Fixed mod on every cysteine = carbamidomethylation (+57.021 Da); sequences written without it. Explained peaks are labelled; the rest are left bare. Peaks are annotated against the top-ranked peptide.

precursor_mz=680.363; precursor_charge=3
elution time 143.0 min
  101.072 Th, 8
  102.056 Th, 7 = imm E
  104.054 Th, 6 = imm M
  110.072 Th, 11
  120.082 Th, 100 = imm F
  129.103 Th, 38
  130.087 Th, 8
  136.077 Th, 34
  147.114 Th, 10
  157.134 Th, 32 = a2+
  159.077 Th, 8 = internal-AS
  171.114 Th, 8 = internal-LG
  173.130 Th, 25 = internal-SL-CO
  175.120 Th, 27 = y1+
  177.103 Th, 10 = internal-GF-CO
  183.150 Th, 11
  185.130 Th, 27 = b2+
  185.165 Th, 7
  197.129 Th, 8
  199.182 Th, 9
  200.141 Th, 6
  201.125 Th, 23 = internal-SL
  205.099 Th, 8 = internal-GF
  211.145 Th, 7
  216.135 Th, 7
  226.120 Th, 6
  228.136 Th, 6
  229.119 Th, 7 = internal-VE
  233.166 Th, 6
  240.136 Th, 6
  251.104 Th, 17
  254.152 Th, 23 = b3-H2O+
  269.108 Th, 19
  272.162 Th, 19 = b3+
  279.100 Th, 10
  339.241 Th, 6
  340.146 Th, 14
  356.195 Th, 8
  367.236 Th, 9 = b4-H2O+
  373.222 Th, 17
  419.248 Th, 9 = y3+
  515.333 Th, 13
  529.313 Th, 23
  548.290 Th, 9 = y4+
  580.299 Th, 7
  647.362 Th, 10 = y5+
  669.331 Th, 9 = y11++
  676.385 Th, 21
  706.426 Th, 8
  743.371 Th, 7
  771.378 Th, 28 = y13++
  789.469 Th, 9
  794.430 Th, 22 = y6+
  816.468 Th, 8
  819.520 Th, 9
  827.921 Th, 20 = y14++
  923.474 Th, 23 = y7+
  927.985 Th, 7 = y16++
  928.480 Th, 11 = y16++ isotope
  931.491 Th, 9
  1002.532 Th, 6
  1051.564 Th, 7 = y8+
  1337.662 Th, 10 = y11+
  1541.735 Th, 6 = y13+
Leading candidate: LASLLGFGDNKEFVELMR, near certain
Theoretical neutral mass: 2038.0557 Da
Bond coverage: 12 of 17
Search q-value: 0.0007
Organism: Candida albicans
Precursor neutral mass: 2038.067 Da
Stretches of unproven order: L1-A2, G6-F7, G8-N10, L16-M17

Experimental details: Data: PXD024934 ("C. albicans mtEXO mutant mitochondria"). Derived from Candida albicans. Conditions of this sample: material: isolated mitochondria; extract: FASP trypsin digest. Digestion enzyme: trypsin. Instrument: LTQ Orbitrap Elite, HCD.